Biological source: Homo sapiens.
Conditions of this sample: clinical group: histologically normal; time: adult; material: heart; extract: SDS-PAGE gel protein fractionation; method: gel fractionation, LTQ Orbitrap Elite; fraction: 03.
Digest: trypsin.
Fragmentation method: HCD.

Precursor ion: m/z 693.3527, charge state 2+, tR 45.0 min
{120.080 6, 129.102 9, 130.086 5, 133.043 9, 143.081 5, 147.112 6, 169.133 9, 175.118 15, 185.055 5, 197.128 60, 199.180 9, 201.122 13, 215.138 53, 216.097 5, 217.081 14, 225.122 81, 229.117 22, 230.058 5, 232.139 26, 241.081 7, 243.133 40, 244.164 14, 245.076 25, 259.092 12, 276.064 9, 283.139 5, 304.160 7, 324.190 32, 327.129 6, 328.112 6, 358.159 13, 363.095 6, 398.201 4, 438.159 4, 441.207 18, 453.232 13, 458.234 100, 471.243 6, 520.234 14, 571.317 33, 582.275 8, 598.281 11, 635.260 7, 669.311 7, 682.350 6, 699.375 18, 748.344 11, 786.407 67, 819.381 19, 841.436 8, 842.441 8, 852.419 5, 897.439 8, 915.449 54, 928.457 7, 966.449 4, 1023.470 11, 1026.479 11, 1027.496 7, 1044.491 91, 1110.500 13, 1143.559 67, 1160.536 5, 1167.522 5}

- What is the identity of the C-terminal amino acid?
  R (arginine).

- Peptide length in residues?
  Residues: 12.

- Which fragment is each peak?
  175.118	y1
201.122	internal VE-CO
215.138	a2
216.097	internal SQ
217.081	internal ES
225.122	b2-H2O
229.117	internal VE
232.139	y2
241.081	internal EE-H2O
243.133	b2
259.092	internal EE
324.190	b3-H2O
358.159	internal VEE
441.207	y4-NH3
453.232	b4-H2O
458.234	y4
471.243	b4
571.317	y5
582.275	b5-H2O
669.311	b6-H2O
682.350	y6-NH3
699.375	y6
786.407	y7
897.439	y8-H2O
915.449	y8
928.457	b8
1026.479	y9-H2O
1044.491	y9
1143.559	y10

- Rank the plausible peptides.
  1) [Acetyl]-SLVEESQLPEGR [firm, 99%]

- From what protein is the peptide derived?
  Titin (TTN, Q8WZ42), residues 1799 to 1810.

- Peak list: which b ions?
  b2, b4 and b8.

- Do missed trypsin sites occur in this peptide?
  No missed cleavages.